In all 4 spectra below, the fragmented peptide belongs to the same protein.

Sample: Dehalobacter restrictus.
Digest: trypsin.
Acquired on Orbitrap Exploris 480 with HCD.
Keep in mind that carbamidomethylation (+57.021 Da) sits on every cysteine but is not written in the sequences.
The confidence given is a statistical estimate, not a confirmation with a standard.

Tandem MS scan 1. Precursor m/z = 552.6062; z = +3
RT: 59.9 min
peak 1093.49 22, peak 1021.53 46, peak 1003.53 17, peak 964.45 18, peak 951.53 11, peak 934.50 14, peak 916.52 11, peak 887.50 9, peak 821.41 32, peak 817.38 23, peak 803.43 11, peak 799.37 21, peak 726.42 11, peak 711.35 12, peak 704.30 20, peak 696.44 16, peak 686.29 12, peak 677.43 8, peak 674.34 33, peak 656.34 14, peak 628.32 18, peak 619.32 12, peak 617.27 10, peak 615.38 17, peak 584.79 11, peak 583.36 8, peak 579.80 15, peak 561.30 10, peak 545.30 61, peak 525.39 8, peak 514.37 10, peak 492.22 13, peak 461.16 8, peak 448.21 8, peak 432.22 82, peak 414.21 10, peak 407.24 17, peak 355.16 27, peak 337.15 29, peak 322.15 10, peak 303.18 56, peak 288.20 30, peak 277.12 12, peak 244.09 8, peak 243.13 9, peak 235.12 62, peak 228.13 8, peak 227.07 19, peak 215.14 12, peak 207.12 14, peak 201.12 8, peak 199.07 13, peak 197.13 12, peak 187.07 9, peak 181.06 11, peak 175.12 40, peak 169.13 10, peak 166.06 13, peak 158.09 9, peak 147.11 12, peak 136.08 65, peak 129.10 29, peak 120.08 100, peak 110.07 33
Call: EDGVPHSIFEIEGAR [99%]
Ion assignments: 110.07 (immonium H), 120.08 (immonium F), 158.09 (y(1)-NH3), 169.13 (internal-VP-CO), 175.12 (y(1)), 187.07 (internal-EG), 197.13 (internal-VP), 201.12 (internal-SI), 207.12 (internal-PH-CO), 215.14 (internal-EI-CO), 227.07 (b(2)-H2O), 235.12 (internal-PH), 243.13 (internal-EI), 277.12 (internal-FE), 303.18 (y(3)), 322.15 (internal-PHS), 414.21 (y(4)-H2O), 432.22 (y(4)), 545.30 (y(5)), 579.80 (y(10)++), 617.27 (b(6)-H2O), 619.32 (y(11)-H2O++), 628.32 (y(11)++), 656.34 (y(6)-H2O), 704.30 (b(7)-H2O), 711.35 (internal-PHSIFE), 817.38 (b(8)-H2O), 821.41 (y(7)), 934.50 (y(8)), 964.45 (b(9)-H2O), 1003.53 (y(9)-H2O), 1021.53 (y(9)), 1093.49 (b(10)-H2O)

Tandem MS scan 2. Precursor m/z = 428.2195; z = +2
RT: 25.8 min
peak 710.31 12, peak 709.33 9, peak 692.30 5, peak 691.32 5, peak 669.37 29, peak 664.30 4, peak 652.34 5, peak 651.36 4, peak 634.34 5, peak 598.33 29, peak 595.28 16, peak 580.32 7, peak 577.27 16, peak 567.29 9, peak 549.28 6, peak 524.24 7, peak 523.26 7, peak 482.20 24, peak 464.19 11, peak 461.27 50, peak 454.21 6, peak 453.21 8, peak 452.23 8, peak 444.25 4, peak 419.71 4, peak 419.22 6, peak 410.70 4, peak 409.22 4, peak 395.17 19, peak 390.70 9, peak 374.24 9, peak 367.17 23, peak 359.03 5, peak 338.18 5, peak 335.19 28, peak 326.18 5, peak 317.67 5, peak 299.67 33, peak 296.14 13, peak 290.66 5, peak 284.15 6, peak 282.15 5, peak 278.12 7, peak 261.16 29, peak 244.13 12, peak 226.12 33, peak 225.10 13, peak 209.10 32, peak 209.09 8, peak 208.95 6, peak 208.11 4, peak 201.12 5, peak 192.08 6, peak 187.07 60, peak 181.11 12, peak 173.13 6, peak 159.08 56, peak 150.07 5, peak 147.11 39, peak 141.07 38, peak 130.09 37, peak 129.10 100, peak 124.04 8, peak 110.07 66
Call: GEAHSLNK [99%]
Ion assignments: 110.07 (immonium H), 129.10 (y(1)-H2O), 130.09 (y(1)-NH3), 147.11 (y(1)), 159.08 (a(2)), 173.13 (internal-SL-CO), 181.11 (internal-AH-CO), 187.07 (b(2)), 201.12 (internal-SL), 209.10 (internal-AH), 225.10 (internal-HS), 244.13 (y(2)-NH3), 261.16 (y(2)), 278.12 (internal-AHS-H2O), 290.66 (y(5)-H2O++), 296.14 (internal-AHS), 299.67 (y(5)++), 326.18 (y(6)-H2O++), 335.19 (y(6)++), 338.18 (internal-HSL), 367.17 (a(4)), 374.24 (y(3)), 390.70 (y(7)-H2O++), 395.17 (b(4)), 409.22 (internal-AHSL), 419.22 (prec-H2O++), 419.71 (prec-NH3++), 444.25 (y(4)-NH3), 452.23 (internal-HSLN), 454.21 (a(5)), 461.27 (y(4)), 464.19 (b(5)-H2O), 482.20 (b(5)), 567.29 (a(6)), 577.27 (b(6)-H2O), 580.32 (y(5)-H2O), 595.28 (b(6)), 598.33 (y(5)), 651.36 (y(6)-H2O), 652.34 (y(6)-NH3), 669.37 (y(6)), 691.32 (b(7)-H2O), 692.30 (b(7)-NH3), 709.33 (b(7))

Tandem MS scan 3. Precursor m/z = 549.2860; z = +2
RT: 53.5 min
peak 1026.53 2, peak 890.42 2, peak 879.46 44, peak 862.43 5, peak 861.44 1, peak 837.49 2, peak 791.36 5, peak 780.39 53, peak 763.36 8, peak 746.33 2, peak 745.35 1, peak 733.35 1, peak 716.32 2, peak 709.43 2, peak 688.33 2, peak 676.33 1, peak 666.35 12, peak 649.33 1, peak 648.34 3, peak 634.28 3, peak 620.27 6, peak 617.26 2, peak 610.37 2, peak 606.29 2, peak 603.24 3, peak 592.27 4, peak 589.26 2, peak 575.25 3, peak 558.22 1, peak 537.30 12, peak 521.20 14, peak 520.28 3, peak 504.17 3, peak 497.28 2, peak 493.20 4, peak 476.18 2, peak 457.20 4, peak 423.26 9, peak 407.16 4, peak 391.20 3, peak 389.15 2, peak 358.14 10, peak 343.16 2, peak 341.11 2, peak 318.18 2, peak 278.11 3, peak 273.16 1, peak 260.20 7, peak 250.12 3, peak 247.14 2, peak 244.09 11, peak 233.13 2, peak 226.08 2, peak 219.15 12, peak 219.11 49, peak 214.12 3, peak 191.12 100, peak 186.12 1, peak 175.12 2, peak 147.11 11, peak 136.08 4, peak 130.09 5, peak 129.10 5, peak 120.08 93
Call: AFVNENYLK [99%]
Ion assignments: 120.08 (immonium F), 129.10 (y(1)-H2O), 130.09 (y(1)-NH3), 136.08 (immonium Y), 147.11 (y(1)), 186.12 (internal-VN-CO), 191.12 (a(2)), 214.12 (internal-VN), 219.11 (b(2)), 219.15 (internal-FV-CO), 226.08 (internal-NE-H2O), 244.09 (internal-NE), 247.14 (internal-FV), 250.12 (internal-NY-CO), 260.20 (y(2)), 278.11 (internal-NY), 318.18 (b(3)), 343.16 (internal-VNE), 358.14 (internal-NEN), 389.15 (internal-ENY-H2O), 391.20 (internal-NYL), 407.16 (internal-ENY), 423.26 (y(3)), 457.20 (internal-VNEN), 520.28 (y(4)-NH3), 521.20 (internal-NENY), 537.30 (y(4)), 648.34 (y(5)-H2O), 666.35 (y(5)), 763.36 (y(6)-NH3), 780.39 (y(6)), 861.44 (y(7)-H2O), 862.43 (y(7)-NH3), 879.46 (y(7)), 1026.53 (y(8))

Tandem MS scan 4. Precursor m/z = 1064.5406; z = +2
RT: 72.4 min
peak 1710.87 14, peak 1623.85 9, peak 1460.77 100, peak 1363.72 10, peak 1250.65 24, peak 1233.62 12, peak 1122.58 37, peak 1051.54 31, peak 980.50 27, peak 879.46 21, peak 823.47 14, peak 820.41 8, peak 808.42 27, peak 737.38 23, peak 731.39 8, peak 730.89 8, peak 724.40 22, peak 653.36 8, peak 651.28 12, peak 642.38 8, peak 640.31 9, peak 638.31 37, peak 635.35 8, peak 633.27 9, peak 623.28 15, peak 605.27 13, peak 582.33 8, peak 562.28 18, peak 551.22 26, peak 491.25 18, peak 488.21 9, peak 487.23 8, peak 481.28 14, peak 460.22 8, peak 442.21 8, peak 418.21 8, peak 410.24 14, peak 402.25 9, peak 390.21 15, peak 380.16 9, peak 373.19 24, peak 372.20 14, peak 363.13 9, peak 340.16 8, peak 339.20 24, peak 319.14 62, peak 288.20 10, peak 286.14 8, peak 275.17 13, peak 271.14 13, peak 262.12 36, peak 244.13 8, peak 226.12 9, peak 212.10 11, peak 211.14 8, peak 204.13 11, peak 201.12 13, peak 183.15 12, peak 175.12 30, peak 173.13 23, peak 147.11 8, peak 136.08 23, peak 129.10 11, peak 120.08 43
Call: FNGVSYPIQAATAAVFSEAGK [99%]
Ion assignments: 120.08 (immonium F), 129.10 (y(1)-H2O), 136.08 (immonium Y), 147.11 (y(1)), 183.15 (internal-PI-CO), 204.13 (y(2)), 211.14 (internal-PI), 226.12 (internal-GVS-H2O), 244.13 (internal-GVS), 262.12 (b(2)), 271.14 (internal-NGV), 275.17 (y(3)), 319.14 (b(3)), 339.20 (internal-PIQ), 390.21 (a(4)), 410.24 (internal-PIQA), 418.21 (b(4)), 481.28 (internal-PIQAA), 487.23 (b(5)-H2O), 488.21 (b(5)-NH3), 491.25 (y(5)), 582.33 (internal-PIQAAT), 638.31 (y(6)), 651.28 (b(6)-NH3), 730.89 (y(15)++), 731.39 (y(15)++ iso1), 737.38 (y(7)), 808.42 (y(8)), 879.46 (y(9)), 980.50 (y(10)), 1051.54 (y(11)), 1122.58 (y(12)), 1233.62 (y(13)-NH3), 1250.65 (y(13)), 1363.72 (y(14)), 1460.77 (y(15)), 1623.85 (y(16)), 1710.87 (y(17))

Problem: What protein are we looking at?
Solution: LL-diaminopimelate aminotransferase (dapL, A0A857DJM9).

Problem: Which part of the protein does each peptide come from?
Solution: AFVNENYLK (2-10), EDGVPHSIFEIEGAR (225-239), GEAHSLNK (275-282), FNGVSYPIQAATAAVFSEAGK (292-312).

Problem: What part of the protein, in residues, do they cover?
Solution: Together they cover 53 out of 411 residues (13%).